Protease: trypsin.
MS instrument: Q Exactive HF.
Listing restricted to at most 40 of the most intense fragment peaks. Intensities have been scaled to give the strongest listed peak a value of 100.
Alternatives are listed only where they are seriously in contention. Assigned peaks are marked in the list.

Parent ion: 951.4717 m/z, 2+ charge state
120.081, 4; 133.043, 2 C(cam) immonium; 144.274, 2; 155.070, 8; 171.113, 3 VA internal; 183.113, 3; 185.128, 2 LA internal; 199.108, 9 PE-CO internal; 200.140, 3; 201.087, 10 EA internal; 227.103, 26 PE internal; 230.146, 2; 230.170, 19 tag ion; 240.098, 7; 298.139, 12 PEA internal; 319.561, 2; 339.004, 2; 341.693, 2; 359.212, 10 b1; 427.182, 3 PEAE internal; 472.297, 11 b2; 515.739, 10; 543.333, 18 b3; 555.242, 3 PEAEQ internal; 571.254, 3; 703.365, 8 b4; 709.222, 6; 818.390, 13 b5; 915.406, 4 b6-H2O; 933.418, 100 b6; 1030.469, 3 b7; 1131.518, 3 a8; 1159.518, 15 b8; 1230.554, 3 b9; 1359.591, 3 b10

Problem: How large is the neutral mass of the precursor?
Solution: Applying (m/z − 1.00728) × 2 yields 1900.929 Da.

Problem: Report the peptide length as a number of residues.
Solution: Its length is 15 residues.

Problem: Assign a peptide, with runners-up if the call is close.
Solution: (+229.16)-ELAC(+57.02)DDPEAEQVALL [near certain]

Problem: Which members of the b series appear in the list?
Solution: b1, b2, b3, b4, b5, b6, b7, b8, b9 and b10.

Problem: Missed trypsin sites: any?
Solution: None were missed.

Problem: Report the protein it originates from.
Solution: Alpha-2-HS-glycoprotein (Ahsg, P29699), residues 29 to 43.